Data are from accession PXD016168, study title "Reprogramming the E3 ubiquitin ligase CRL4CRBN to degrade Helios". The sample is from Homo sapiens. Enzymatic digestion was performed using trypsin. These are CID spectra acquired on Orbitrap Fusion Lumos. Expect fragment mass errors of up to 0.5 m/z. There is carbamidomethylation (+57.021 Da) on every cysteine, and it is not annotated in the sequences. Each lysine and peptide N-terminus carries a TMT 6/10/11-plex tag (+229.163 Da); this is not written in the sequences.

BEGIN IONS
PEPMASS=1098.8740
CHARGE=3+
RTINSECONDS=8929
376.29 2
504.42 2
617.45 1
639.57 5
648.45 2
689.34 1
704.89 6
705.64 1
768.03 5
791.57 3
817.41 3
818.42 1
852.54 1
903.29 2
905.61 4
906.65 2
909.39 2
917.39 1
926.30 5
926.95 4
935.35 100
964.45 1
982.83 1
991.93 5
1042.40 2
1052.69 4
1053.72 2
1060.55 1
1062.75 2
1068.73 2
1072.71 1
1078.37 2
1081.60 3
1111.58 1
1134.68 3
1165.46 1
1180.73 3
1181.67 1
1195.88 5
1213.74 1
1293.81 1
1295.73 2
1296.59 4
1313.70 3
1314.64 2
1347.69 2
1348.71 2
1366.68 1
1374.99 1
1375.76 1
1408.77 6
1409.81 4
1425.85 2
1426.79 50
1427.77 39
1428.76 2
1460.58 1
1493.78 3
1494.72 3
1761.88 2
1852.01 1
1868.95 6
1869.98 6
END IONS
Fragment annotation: 376.29 is y(1) +K | 504.42 is y(2) +Q | 791.57 is y(5) +SSL | 905.61 is y(6) +N | 1052.69 is y(7) +F | 1180.73 is y(8) +Q | 1868.95 is y(14) | 935.35 is y(14)(2+) | 1111.58 is b(8) | 1313.70 is b(10) +TT | 1426.79 is b(11) +I | 1195.88 is b(19)(2+) | 1295.73 is b(10)-H2O | 1408.77 is b(11)-H2O | 906.65 is y(6)+i | 1053.72 is y(7)+i | 1181.67 is y(8)+i | 1314.64 is b(10)+i | 1427.77 is b(11)+i | 1869.98 is y(14)+i
Best candidate: TFTTNDSDTTIPM[+15.9949]DESLQFNSSLQK
Est. probability: 99%
Modifications: oxidation on M13; Formula: C135[13C]8H226N32[15N]2O52S; Monoisotopic mass: 3293.6015 Da; Error: -0.4 ppm; Matched intensity: 72%; From protein: Golgi SNAP receptor complex member 2 (GOSR2, O14653); Precursor neutral mass: 3293.600 Da; Order not shown by the fragments: T1-D8, P12-L17, S21-L23